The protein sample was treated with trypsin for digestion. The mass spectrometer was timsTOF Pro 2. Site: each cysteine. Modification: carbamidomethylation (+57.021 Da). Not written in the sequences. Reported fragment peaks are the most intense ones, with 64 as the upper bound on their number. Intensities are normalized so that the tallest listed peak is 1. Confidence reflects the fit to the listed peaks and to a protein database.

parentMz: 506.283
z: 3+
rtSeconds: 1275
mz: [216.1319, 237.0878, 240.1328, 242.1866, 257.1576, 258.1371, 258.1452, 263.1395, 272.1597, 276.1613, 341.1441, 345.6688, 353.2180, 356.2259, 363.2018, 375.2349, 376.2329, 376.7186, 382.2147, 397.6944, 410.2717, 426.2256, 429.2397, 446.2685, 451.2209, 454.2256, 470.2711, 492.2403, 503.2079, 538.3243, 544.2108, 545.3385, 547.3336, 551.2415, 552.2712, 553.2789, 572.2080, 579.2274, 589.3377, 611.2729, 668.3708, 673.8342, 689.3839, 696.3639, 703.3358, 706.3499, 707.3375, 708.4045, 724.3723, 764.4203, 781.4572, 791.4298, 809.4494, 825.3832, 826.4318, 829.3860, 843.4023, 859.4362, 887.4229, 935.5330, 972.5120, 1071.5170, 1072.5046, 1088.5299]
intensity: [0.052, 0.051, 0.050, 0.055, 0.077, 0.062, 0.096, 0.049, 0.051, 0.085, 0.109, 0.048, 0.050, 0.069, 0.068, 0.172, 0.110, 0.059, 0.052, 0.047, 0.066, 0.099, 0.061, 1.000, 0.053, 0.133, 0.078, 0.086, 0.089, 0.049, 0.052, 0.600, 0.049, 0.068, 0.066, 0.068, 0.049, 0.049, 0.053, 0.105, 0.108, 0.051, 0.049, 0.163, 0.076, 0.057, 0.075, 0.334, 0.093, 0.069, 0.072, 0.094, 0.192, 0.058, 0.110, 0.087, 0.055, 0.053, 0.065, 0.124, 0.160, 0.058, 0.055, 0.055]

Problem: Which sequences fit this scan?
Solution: IKNPEGGLYVAVTR
Estimated probability: 99%
Alternatives: none

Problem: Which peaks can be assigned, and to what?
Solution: 446.2685 is y4, 545.3385 is y5, 708.4045 is y6, 809.4494 is b8, 375.2349 is y3, 696.3639 is b7, 972.5120 is b9, 454.2256 is internal-PEGGL, 935.5330 is y9, 341.1441 is internal-NPE, 668.3708 is a7, 791.4298 is b8-H2O, 276.1613 is y2, 781.4572 is a8, 356.2259 is b3, 429.2397 is y4-NH3, 242.1866 is b2, 272.1597 is internal-AVT, 263.1395 is internal-YV

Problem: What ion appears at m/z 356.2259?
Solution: You are looking at b3 at m/z 356.2259, which corresponds to the first 3 residues (IKN), charge 1+.

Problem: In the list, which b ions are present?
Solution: b2, b3, b7, b8 and b9.